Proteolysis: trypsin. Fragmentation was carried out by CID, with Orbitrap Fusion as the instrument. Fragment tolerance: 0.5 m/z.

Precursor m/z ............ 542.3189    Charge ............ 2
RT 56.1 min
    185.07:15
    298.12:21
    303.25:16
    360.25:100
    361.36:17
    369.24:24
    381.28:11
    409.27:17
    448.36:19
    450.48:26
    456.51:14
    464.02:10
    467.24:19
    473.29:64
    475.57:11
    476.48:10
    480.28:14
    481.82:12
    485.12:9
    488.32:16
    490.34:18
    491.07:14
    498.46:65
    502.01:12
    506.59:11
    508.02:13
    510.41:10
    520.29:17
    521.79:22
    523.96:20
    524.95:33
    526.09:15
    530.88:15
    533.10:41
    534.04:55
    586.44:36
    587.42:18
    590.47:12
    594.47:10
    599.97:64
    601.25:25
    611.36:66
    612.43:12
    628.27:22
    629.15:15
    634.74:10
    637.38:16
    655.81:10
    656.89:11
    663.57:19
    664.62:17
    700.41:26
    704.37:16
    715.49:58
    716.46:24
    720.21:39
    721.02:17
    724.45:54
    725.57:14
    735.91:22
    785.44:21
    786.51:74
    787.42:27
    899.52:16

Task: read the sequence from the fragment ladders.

Converting the precursor at m/z 542.3189 (2+) to neutral mass gives 1082.623 Da.

The y-ion series, read from the C-terminus, with a start of 19.018 (water plus a proton):
y2 303.25: +284.23 = a gap that may be F + H, or H + M(+15.99), or K/Q + R (this step gives no order)
y3 360.25: +57.00 = G
y4 473.29: +113.04 = L/I
y5 586.44: +113.15 = L/I
y6 715.49: +129.05 = E
y7 786.51: +71.02 = A
y8 899.52: +113.01 = L/I
Whole peptide (MH+) minus the last y ion: 184.11 = a gap that may be A + L/I, or P + S (this step gives no order)

Start at 1.007 (a proton) and follow the b series from the N-terminus:
b2 185.07: +184.06 = a gap that may be A + L/I, or P + S (this step gives no order)
b3 298.12: +113.05 = L/I
b4 369.24: +71.12 = A
b6 611.36: +242.12 = a gap that may be E + L/I, or K/Q + N (this step gives no order)
b7 724.45: +113.09 = L/I
Last b ion to whole peptide (MH+, less water): 341.17 = residues not identified by this step

Putting the steps together: <gap 184.06>LAELLG<gap 284.23>. This is not a full sequence. Leu and Ile weigh the same, so both are written L.

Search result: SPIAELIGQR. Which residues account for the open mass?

184.06 Da is SP, whose residues add up to 184.085.
284.23 Da is QR, whose residues add up to 284.160.
Calculated mass 1082.608 Da; observed 1082.623 Da.

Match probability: 99%
Fragment assignments: 303.25 y2, 360.25 y3, 473.29 y4, 586.44 y5, 715.49 y6, 786.51 y7, 899.52 y8, 450.48 y8²⁺, 185.07 b2, 298.12 b3, 369.24 b4, 611.36 b6, 724.45 b7, 480.28 b5-H2O, 533.10 parent-H2O²⁺, 361.36 y3 13C, 587.42 y5 13C, 612.43 b6 13C, 716.46 y6 13C, 725.57 b7 13C, 787.42 y7 13C